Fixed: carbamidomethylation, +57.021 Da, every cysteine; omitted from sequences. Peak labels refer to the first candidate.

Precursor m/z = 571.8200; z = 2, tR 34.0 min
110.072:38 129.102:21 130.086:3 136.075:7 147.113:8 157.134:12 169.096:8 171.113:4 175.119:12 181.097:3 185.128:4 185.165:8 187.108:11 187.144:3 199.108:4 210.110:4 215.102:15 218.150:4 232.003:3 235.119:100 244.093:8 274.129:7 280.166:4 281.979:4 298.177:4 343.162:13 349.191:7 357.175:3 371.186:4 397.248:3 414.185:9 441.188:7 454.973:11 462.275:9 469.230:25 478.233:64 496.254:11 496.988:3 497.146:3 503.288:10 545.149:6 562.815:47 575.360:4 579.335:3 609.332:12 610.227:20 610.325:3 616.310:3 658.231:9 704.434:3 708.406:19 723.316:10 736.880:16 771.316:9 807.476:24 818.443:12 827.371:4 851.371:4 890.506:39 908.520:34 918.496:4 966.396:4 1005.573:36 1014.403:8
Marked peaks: H immonium at 110.07, Y immonium at 136.08, internal PT-CO at 171.11, y1 at 175.12, internal PT-H2O at 181.10, internal PT at 199.11, b2 at 235.12, internal PTV-H2O at 280.17, internal PTV at 298.18, internal PTVV at 397.25, y4 at 496.25, y9²⁺ at 503.29, p-H2O²⁺ at 562.82, y5 at 609.33, y6 at 708.41, y7 at 807.48, y8-H2O at 890.51, y8 at 908.52, y9 at 1005.57
Sequences that fit:
1. HPTVVISAYR [very high]
Mods: none | Chemical formula: C52H83N15O14 | Calculated monoisotopic mass: 1141.6244 Da | Mass error: +0.9 ppm | Bonds covered: 7 of 9 | Species: Homo sapiens | Neutral mass: 1141.625 Da | Order taken from the database: S7-Y9

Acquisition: Species: Homo sapiens. Peptide fragmentation: HCD.